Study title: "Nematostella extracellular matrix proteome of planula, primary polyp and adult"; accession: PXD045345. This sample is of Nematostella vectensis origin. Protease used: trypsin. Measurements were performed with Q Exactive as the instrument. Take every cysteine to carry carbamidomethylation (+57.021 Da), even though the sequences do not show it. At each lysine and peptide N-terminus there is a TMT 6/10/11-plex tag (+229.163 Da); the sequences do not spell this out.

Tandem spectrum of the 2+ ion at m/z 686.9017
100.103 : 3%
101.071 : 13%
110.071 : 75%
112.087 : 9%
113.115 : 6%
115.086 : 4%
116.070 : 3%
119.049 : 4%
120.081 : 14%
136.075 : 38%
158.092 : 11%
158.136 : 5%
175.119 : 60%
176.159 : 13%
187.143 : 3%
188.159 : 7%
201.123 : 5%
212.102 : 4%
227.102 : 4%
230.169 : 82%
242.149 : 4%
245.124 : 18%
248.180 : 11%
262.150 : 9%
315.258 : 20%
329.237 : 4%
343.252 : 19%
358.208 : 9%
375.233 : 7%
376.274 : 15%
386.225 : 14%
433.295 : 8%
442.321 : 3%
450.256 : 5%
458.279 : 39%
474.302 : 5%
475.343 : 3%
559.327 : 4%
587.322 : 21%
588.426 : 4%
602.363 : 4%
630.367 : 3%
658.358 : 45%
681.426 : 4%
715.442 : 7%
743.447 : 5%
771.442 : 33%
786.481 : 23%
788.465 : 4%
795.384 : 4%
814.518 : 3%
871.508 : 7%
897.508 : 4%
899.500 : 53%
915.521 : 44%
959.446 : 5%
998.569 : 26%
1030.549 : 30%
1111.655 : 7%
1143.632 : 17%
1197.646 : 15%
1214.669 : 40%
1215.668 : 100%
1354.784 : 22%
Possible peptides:
  LDEALQVLSR	0.99
Modifications: only the fixed ones; Chemical formula: C57[13C]4H106N15[15N]O19; Error: -2.6 ppm; Share of listed intensity explained: 57%; Backbone bonds with an ion: 9 of 9; Protein match: Major facilitator superfamily (MFS) profile domain-containing protein (NEMVEDRAFT_v1g138108, A7SYM3); Location: 158-167; Protein's organism: Nematostella vectensis; Observed mass: 1371.789 Da; Residues whose order the peaks leave open: none
Peak annotations: {"175.119": "y1", "262.150": "y2", "375.233": "y3", "474.302": "y4", "602.363": "y5", "715.442": "y6", "786.481": "y7", "915.521": "y8", "1030.549": "y9", "343.252": "b1", "458.279": "b2", "587.322": "b3", "658.358": "b4", "771.442": "b5", "899.500": "b6", "998.569": "b7", "1111.655": "b8", "158.092": "y1-NH3", "245.124": "y2-NH3", "358.208": "y3-NH3", "897.508": "y8-H2O", "315.258": "a1", "559.327": "a3", "630.367": "a4", "743.447": "a5", "871.508": "a6", "201.123": "int LS", "242.149": "int LQ", "101.071": "Imm-Q", "112.087": "Imm-R-NH3", "230.169": "intact tag"}